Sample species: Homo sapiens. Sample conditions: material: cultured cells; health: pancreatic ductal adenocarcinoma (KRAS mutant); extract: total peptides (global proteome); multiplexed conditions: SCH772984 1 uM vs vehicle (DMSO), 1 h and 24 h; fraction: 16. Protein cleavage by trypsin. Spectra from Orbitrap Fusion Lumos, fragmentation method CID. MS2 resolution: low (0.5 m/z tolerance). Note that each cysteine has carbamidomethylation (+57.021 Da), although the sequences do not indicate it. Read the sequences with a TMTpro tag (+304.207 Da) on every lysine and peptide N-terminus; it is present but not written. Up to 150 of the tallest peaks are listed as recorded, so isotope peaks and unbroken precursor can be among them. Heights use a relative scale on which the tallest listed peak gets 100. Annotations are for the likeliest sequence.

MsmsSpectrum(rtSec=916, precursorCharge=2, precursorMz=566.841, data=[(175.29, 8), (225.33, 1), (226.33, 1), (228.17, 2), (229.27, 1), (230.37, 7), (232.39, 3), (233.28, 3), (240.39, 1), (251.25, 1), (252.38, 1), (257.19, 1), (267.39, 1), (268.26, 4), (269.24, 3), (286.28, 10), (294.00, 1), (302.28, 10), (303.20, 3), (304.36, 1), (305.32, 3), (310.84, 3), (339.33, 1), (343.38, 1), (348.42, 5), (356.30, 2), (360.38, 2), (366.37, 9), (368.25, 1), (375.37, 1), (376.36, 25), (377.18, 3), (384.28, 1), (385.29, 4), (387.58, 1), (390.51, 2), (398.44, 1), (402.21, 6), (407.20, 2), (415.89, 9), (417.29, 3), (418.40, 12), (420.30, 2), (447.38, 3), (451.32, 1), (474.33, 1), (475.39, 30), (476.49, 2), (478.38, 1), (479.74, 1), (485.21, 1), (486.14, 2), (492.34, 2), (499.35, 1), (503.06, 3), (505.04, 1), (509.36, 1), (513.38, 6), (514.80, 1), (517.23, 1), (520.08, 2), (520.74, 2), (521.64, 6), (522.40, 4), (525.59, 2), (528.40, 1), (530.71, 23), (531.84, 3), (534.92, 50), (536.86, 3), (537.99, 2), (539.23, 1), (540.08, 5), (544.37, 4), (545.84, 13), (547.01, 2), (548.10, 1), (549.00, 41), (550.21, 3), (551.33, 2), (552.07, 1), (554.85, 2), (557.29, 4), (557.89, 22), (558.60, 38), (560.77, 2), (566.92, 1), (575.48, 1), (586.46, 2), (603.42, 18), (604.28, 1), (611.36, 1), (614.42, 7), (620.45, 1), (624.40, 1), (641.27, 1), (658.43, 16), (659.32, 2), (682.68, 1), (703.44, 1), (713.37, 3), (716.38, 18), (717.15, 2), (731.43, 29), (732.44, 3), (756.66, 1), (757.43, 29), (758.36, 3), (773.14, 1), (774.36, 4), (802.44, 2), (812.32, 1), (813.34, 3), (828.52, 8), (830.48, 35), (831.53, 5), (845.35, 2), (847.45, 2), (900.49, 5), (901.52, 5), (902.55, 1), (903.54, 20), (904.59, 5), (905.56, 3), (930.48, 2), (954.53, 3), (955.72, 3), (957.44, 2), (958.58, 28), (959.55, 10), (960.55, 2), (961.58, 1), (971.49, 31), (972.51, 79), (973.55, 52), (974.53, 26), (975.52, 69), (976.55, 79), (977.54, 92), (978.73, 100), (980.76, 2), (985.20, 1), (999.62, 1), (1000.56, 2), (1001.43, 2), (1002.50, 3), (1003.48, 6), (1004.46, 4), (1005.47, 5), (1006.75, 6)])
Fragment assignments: y1 +R 175.29; y2 +Q 303.20; y3 +V 402.21; y5 +QQ 658.43; y6 +V 757.43; b1 +A 376.36; b2 +V 475.39; b3 +Q 603.42; b4 +Q 731.43; b5 +V 830.48; b6 +Q 958.58; y2-NH3 286.28; y3-NH3 385.29; y4-NH3 513.38; b4-H2O 713.37; a2 447.38; precursor-H2O(2+) 557.89; b1 isotope 377.18; b2 isotope 476.49; b3 isotope 604.28; y5 isotope 659.32; b4 isotope 732.44; y6 isotope 758.36; b5 isotope 831.53; b6 isotope 959.55
Peptide candidates:
  AVQQVQR (secure)
Modifications: only the fixed ones; Calculated mass: 1131.6685 Da; Share of listed intensity explained: 23%; Bond coverage: 6 of 6; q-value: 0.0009; Taxon: Homo sapiens; Precursor neutral mass: 1131.667 Da